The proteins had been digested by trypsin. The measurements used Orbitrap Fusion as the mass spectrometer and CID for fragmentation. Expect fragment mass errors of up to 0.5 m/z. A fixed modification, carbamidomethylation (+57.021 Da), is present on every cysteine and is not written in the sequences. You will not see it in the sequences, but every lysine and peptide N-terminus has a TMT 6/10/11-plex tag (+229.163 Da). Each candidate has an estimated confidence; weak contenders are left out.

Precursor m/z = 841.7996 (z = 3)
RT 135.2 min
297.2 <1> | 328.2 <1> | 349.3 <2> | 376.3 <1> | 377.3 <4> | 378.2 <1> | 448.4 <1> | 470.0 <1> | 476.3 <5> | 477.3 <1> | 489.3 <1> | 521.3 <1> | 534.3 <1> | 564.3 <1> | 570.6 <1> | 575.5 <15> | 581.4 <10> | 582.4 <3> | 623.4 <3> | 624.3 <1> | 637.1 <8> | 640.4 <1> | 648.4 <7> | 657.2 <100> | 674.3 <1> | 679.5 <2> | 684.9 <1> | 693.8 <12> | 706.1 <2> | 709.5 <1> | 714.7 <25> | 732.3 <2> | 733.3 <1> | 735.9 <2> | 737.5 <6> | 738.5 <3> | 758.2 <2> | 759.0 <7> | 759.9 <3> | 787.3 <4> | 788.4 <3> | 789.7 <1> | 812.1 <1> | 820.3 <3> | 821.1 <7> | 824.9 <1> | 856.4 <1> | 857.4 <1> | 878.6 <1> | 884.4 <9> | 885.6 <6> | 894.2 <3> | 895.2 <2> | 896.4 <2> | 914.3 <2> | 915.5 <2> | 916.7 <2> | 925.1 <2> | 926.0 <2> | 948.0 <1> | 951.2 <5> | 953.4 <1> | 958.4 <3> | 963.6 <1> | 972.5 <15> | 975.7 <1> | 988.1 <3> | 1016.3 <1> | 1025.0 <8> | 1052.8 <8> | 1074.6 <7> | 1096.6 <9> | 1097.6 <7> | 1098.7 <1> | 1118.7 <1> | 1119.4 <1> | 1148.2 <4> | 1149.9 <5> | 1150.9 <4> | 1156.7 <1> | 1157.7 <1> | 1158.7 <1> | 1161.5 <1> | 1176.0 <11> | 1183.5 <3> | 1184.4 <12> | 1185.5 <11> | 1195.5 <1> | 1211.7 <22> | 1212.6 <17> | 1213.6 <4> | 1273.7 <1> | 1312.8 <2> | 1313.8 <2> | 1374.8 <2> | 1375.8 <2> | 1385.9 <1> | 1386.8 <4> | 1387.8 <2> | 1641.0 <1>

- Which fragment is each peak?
  377.3 b1, 378.2 b1 iso1, 476.3 b2, 477.3 b2 iso1, 575.5 y8++, 581.4 y5, 582.4 y5 iso1, 623.4 b3, 624.3 b3 iso1, 657.2 y9++, 714.7 y10++, 737.5 b4, 738.5 b4 iso1, 884.4 b5, 885.6 b5 iso1, 894.2 y13++, 951.2 y14++, 972.5 b12++, 1025.0 y15++, 1052.8 y7, 1096.6 b7, 1097.6 b7 iso1, 1149.9 y8, 1150.9 y8 iso1, 1211.7 b8, 1212.6 b8 iso1, 1374.8 b9, 1375.8 b9 iso1

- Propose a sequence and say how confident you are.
  - FVFNFPDDYPNKPPVLR - 99%

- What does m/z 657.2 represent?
  The annotation at m/z 657.2 is y9++, which stands for the last 9 residues (YPNKPPVLR), charge 2+.

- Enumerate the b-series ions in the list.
  b1, b2, b3, b4, b5, b7, b8, b9 and b12.

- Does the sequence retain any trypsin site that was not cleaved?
  Zero missed sites.